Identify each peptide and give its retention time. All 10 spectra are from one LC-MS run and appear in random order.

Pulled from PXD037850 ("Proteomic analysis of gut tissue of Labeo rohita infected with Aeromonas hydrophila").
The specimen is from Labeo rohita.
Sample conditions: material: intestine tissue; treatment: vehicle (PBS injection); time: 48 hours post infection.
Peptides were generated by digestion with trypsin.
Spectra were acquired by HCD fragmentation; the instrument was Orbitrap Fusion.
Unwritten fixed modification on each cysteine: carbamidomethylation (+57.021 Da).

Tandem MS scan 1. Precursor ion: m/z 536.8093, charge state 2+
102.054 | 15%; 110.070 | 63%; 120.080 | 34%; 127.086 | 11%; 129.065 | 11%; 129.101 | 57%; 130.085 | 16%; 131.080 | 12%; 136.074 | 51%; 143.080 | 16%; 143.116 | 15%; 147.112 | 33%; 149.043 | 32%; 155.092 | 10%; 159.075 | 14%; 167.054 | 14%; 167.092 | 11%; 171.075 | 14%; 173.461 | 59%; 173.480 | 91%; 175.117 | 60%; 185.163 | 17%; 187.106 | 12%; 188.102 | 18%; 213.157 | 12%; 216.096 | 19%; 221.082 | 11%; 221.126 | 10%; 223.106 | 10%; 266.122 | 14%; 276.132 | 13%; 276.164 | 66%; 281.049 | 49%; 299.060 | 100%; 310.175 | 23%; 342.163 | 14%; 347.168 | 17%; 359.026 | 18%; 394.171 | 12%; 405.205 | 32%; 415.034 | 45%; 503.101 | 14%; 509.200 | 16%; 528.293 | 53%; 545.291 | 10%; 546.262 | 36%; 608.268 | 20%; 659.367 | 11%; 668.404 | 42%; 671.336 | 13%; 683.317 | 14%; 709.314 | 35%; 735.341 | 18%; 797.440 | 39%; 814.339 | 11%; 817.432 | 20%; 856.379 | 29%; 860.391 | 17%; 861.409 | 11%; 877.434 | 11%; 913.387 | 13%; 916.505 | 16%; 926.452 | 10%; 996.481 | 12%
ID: RVALIDETR
Estimated confidence: 0.99
Fragment assignments:
ion	m/z
imm E	102.054
y1	175.117
y2	276.164
y3	405.205
precursor-NH3 2+	528.293
b6	668.404
b7	797.440
y7	817.432
y8	916.505
tR = 33.4 min

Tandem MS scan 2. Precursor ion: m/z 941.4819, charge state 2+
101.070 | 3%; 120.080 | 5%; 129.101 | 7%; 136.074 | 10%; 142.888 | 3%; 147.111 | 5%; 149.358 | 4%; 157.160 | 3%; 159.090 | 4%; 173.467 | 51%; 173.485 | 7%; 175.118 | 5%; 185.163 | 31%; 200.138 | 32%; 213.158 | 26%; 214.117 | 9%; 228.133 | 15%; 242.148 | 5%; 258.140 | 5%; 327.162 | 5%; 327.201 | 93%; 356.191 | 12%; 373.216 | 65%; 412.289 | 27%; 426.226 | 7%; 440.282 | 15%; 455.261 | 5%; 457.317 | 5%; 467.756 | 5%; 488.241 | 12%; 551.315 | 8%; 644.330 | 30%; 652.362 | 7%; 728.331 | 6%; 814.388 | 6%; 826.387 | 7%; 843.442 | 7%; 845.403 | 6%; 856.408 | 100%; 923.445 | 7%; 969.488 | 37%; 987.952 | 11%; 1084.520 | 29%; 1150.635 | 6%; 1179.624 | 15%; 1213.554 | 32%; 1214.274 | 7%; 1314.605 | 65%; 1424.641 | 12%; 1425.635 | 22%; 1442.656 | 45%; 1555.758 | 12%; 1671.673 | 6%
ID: LVNIQTEDLPDGVDPTR
Estimated confidence: 0.99
Fragment assignments:
ion	m/z
imm Q	101.070
y1	175.118
a2	185.163
NI-CO internal	200.138
b2	213.158
VN internal	214.117
NI internal	228.133
IQ internal	242.148
b3	327.201
y3-NH3	356.191
y3	373.216
a4	412.289
b4	440.282
y4	488.241
b5-NH3	551.315
y6	644.330
b6-NH3	652.362
y15-H2O 2+	826.387
y8	856.408
y9	969.488
y10	1084.520
y11	1213.554
y12	1314.605
y13-H2O	1424.641
y13-NH3	1425.635
y13	1442.656
y14	1555.758
tR = 69.9 min

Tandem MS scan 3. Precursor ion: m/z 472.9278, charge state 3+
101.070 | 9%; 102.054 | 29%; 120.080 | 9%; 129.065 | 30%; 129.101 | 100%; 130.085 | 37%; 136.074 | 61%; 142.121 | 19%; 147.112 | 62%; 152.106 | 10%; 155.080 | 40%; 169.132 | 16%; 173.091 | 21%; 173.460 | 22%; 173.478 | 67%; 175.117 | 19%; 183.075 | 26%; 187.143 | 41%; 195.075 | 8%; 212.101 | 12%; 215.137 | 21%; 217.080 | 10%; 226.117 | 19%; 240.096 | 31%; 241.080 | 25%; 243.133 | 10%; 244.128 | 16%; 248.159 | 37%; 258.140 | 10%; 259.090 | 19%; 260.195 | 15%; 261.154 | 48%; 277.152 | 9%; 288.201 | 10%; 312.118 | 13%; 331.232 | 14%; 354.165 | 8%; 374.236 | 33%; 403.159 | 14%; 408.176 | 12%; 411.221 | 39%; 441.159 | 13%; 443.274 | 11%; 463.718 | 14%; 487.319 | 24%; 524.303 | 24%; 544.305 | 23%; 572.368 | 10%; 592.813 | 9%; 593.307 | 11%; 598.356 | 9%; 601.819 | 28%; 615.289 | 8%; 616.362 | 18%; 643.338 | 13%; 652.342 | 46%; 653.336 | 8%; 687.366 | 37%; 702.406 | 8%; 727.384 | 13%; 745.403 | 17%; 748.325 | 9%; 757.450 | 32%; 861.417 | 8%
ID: LTDSDKGQLQALK
Estimated confidence: 0.99
Fragment assignments:
ion	m/z
imm Q	101.070
y1-H2O	129.101
y1-NH3	130.085
y1	147.112
a2	187.143
b2	215.137
y2	260.195
y3	331.232
y8 2+	443.274
y10 2+	544.305
y5	572.368
y11-H2O 2+	592.813
y11-NH3 2+	593.307
y11 2+	601.819
y12-H2O 2+	643.338
y12 2+	652.342
y7	757.450
Probably co-isolated: EAEELLNK/2 at m/z 473.25, with y2 261.154, y3 374.236, y4 487.319, y5 616.362, y6 745.403
tR = 34.9 min

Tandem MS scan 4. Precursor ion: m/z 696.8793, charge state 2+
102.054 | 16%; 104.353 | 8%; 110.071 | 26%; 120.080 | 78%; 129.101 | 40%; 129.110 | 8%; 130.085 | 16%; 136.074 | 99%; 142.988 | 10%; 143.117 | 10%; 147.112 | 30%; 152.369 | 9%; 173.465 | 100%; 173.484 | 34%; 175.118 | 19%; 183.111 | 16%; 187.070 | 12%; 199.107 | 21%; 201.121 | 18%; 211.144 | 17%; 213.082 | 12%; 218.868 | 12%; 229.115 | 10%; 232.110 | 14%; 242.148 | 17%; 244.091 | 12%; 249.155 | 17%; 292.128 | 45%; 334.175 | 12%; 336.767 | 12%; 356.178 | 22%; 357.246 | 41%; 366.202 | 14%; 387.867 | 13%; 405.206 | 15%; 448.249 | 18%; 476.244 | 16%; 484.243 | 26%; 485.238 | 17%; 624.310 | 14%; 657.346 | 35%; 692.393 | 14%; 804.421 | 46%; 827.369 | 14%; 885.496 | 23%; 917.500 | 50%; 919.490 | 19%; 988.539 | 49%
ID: AGYLALFGNEPLK
Estimated confidence: 0.99
Fragment assignments:
ion	m/z
imm E	102.054
imm F	120.080
y1-H2O	129.101
y1-NH3	130.085
imm Y	136.074
y1	147.112
PL internal	211.144
NE internal	244.091
b3	292.128
GYL internal	334.175
y3	357.246
b4	405.206
a5	448.249
b5	476.244
y6	657.346
y7	804.421
y8	917.500
y9	988.539
tR = 81.3 min

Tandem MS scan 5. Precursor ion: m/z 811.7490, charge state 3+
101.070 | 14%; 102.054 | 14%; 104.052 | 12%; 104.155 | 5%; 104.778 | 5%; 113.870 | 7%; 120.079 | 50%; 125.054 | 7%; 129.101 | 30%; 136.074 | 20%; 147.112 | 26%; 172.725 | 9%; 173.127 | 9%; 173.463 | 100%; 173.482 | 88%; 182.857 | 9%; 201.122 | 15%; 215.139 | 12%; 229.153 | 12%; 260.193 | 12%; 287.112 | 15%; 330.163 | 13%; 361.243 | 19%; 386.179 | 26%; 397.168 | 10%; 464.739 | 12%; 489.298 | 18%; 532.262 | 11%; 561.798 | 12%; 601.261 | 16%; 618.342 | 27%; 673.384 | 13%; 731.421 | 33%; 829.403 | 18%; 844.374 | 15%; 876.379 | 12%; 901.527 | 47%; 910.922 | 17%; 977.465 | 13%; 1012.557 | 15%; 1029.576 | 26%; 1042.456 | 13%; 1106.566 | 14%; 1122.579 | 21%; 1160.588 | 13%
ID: LSEVQSANVESEMQGLLEQTLK
Estimated confidence: 0.90
Fragment assignments:
ion	m/z
imm Q	101.070
imm E	102.054
imm M	104.052
y1-H2O	129.101
y1	147.112
a2	173.127
b2	201.122
y2	260.193
b3	330.163
y3	361.243
y4	489.298
y5	618.342
y6	731.421
b8	829.403
y8	901.527
y9-NH3	1012.557
y9	1029.576
tR = 96.5 min

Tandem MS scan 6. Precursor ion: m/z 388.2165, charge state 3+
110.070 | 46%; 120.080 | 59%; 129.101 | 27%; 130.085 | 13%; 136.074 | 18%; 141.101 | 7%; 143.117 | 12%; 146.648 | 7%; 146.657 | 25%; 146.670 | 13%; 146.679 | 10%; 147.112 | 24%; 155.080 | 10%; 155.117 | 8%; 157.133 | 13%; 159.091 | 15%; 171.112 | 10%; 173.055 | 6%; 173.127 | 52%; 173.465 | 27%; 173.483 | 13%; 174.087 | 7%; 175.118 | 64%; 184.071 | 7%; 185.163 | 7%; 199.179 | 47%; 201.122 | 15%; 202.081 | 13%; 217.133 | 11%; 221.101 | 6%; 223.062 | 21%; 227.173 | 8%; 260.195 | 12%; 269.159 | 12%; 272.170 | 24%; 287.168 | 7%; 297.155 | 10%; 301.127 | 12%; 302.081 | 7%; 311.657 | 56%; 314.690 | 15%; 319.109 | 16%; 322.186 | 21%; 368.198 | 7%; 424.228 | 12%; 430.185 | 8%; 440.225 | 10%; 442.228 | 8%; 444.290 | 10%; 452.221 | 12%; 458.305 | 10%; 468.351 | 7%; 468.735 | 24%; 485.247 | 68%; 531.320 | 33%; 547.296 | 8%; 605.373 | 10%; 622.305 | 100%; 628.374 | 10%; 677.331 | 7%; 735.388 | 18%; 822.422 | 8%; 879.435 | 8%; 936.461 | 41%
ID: ILGGSIHYFR
Estimated confidence: 0.99
Fragment assignments:
ion	m/z
imm H	110.070
imm F	120.080
imm Y	136.074
LG-CO internal	143.117
LG internal	171.112
SI-CO internal	173.127
y1	175.118
GGS-H2O internal	184.071
a2	199.179
SI internal	201.122
GGS internal	202.081
b2	227.173
HY internal	301.127
y4 2+	311.657
y2	322.186
y5 2+	368.198
y7 2+	440.225
y8 2+	468.735
y3	485.247
y4	622.305
y5	735.388
y6	822.422
y7	879.435
y8	936.461
tR = 50.9 min

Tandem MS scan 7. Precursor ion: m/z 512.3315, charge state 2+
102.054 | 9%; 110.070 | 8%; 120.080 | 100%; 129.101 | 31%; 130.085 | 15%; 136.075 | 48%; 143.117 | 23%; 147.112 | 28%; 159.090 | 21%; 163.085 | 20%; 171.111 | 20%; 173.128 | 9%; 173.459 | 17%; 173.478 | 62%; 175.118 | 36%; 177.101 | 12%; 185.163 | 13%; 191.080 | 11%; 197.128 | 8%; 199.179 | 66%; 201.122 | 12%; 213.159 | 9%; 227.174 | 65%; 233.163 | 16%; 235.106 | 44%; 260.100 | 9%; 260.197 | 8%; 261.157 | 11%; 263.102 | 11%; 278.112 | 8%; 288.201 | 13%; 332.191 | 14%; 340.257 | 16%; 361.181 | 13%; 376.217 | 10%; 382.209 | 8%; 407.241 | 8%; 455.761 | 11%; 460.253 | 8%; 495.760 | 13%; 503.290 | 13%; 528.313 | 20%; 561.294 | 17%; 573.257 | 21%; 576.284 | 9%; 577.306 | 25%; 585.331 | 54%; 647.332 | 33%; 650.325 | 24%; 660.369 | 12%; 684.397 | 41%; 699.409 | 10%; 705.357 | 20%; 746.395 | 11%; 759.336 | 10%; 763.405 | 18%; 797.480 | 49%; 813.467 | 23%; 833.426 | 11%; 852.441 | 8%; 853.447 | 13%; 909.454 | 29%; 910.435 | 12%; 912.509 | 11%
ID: ILLVGPVGAGK
Estimated confidence: 0.99
Fragment assignments:
ion	m/z
y1-H2O	129.101
y1-NH3	130.085
y1	147.112
a2	199.179
b2	227.174
y4	332.191
b3	340.257
y6	528.313
y7	585.331
y8	684.397
y9	797.480
Probably co-isolated: RTGEEWLVTVADR/3 at m/z 511.27, with y1 175.118, y3 361.181, y5 561.294, b5 573.257, b6 759.336
tR = 60.2 min

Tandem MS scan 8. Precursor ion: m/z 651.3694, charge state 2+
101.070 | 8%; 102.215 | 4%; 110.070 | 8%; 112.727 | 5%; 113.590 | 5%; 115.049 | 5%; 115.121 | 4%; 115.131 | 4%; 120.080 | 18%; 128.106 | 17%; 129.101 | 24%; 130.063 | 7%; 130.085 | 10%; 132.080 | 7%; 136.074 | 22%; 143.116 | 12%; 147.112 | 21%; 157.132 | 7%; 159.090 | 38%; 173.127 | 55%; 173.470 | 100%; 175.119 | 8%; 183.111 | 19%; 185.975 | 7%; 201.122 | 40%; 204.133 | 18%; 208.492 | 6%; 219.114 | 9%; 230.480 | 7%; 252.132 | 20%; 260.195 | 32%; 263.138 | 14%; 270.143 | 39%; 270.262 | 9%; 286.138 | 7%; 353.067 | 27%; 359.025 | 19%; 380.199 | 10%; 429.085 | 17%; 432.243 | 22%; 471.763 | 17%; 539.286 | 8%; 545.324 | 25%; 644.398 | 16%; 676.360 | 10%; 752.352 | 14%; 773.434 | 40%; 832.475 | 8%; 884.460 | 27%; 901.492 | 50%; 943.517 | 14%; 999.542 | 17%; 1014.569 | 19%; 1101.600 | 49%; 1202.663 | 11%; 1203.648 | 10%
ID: VTSIQEVLGDLK
Estimated confidence: 0.99
Fragment assignments:
ion	m/z
imm Q	101.070
y1-H2O	129.101
y1-NH3	130.085
y1	147.112
a2	173.127
b2-H2O	183.111
b2	201.122
y2	260.195
b3-H2O	270.143
LGD internal	286.138
y4	432.243
y5	545.324
y6	644.398
y7	773.434
y8-NH3	884.460
y8	901.492
y9	1014.569
y10	1101.600
y11	1202.663
tR = 81.3 min

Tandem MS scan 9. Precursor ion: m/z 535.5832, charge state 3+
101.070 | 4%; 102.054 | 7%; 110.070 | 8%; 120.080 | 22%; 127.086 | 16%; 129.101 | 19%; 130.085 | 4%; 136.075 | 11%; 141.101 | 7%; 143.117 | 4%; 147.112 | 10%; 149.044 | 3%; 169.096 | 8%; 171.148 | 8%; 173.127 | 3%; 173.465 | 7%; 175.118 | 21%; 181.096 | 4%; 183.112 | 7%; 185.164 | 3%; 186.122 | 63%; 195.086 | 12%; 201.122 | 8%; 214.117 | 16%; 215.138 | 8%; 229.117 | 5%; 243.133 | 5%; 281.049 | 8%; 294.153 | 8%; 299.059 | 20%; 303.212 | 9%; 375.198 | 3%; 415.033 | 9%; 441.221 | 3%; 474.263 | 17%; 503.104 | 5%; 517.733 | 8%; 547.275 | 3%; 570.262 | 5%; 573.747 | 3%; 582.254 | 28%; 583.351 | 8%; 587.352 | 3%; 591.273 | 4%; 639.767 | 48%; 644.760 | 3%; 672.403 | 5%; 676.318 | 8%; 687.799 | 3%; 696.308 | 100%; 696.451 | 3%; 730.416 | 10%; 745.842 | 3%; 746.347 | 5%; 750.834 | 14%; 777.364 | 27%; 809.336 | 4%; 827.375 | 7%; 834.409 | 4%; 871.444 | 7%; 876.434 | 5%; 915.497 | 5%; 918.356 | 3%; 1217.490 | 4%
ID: NVIDECERDGIER
Estimated confidence: 0.99
Fragment assignments:
ion	m/z
imm E	102.054
y1	175.118
a2	186.122
ID-CO internal	201.122
b2	214.117
IE-CO internal	215.138
ID internal	229.117
IE internal	243.133
y4	474.263
y8 2+	517.733
y9 2+	582.254
y10 2+	639.767
y11-NH3 2+	687.799
y11 2+	696.308
y12 2+	745.842
y12 2+ isotope	746.347
Probably co-isolated: KGVAINFVTEEDKR/3 at m/z 535.96, with y2 303.212, y4 547.275, b6 583.351, y5 676.318, b7 730.416, y6 777.364, y7 876.434
tR = 40.4 min

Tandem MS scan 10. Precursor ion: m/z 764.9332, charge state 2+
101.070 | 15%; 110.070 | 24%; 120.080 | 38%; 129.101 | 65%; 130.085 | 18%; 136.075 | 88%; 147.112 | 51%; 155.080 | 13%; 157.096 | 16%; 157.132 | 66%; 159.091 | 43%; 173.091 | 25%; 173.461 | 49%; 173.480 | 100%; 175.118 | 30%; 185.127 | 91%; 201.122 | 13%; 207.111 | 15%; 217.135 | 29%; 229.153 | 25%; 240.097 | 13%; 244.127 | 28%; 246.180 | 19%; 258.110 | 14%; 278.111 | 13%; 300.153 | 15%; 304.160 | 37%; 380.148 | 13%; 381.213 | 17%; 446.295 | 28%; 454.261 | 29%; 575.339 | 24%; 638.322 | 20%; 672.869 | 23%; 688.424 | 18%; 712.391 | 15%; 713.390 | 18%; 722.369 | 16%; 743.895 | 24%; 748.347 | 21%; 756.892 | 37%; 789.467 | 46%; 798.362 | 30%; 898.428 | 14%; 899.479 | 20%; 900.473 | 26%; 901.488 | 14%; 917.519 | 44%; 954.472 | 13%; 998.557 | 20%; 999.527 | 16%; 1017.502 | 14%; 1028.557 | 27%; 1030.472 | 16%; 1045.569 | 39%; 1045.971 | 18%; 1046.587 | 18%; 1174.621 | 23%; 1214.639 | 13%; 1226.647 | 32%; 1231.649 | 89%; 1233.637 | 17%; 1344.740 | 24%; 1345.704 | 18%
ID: LALGEQQTLESLVK
Estimated confidence: 0.99
Fragment assignments:
ion	m/z
imm Q	101.070
y1-H2O	129.101
y1-NH3	130.085
y1	147.112
a2	157.132
b2	185.127
y2-NH3	229.153
y2	246.180
LGE internal	300.153
y4	446.295
y5	575.339
y12 2+	672.869
y6	688.424
b7-H2O	722.369
y7	789.467
y8	917.519
y9-NH3	1028.557
y9	1045.569
y10	1174.621
y11-NH3	1214.639
y11	1231.649
y12	1344.740
tR = 74.3 min